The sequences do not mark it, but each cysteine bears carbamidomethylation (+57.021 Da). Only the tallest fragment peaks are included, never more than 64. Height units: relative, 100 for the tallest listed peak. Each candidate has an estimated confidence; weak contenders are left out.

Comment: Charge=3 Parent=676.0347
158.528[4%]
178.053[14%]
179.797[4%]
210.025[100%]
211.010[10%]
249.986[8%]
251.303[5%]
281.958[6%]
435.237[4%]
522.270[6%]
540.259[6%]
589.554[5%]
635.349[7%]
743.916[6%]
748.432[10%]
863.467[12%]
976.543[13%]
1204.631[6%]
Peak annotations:
mz,ion
435.237,y3
522.270,y4
635.349,y5
748.432,y6
863.467,y7
976.543,y8
743.916,y13++
540.259,b5
Shortlist:
1) ALHSMPGKEVLDLISPRY | 90%
PTMs: none; Formula: C91H148N24O26S; Theoretical neutral mass: 2025.0717 Da; Cleavages seen: 7 of 17; Neutral mass: 2025.082 Da

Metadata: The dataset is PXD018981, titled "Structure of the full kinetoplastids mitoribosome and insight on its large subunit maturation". Species in the dataset: Leishmania tarentolae and Trypanosoma cruzi cruzi. The digestion used trypsin. Recorded on Q Exactive.